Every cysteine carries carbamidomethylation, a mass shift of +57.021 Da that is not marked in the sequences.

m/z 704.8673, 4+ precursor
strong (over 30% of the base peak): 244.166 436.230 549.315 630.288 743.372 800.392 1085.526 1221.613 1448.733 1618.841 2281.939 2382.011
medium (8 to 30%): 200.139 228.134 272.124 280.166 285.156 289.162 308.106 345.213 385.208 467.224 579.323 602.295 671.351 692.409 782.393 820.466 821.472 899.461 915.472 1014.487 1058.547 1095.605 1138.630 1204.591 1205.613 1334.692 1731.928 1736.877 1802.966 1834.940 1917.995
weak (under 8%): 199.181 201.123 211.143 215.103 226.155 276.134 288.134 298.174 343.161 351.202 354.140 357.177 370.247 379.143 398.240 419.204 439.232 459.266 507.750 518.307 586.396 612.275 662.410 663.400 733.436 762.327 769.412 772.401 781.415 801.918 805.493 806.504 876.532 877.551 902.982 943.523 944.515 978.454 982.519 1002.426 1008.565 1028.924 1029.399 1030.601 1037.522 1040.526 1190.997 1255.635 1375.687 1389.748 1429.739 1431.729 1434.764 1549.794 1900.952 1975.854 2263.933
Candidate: HTDLYLGVDALGLNIYDQNDKLTPK (high, 99%)
Calculated monoisotopic mass: 2815.4392 Da
Backbone bonds with an ion: 18 of 24
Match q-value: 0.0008
Protein: FERM domain-containing protein (NEMVEDRAFT_v1g247943, A7SXF9)
Organism: Nematostella vectensis
Residues whose order the peaks leave open: H1-D3, Q18-D20, K21-L22, P24-K25
Annotation: 200.14 -> int(LN-CO); 215.10 -> int(VD); 226.16 -> y(2)-H2O; 228.13 -> int(LN); 244.17 -> y(2); 272.12 -> int(GVD); 285.16 -> int(GLN); 343.16 -> int(GVDA); 345.21 -> y(3); 354.14 -> b(3); 357.18 -> int(DALG); 385.21 -> int(LGVD); 398.24 -> int(LGLN); 439.23 -> a(4); 467.22 -> b(4); 507.75 -> b(9)++; 586.40 -> y(5); 602.30 -> a(5); 612.28 -> b(5)-H2O; 630.29 -> b(5); 743.37 -> b(6); 772.40 -> a(7); 781.42 -> y(13)++; 800.39 -> b(7); 899.46 -> b(8); 943.52 -> y(8); 1014.49 -> b(9); 1058.55 -> y(9); 1085.53 -> b(10); 1204.59 -> y(10)-NH3; 1221.61 -> y(10); 1255.64 -> b(12); 1334.69 -> y(11); 1448.73 -> y(12); 1618.84 -> y(14); 1731.93 -> y(15); 1802.97 -> y(16); 1900.95 -> y(17)-NH3; 1918.00 -> y(17)

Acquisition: Organism: Nematostella vectensis. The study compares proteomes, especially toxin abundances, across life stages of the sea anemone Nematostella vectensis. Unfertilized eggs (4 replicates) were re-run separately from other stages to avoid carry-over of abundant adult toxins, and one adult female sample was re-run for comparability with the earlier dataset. The digest was prepared with trypsin. Instrument: Q Exactive. Fragments with a clear isotope pattern were recalculated as singly charged ions.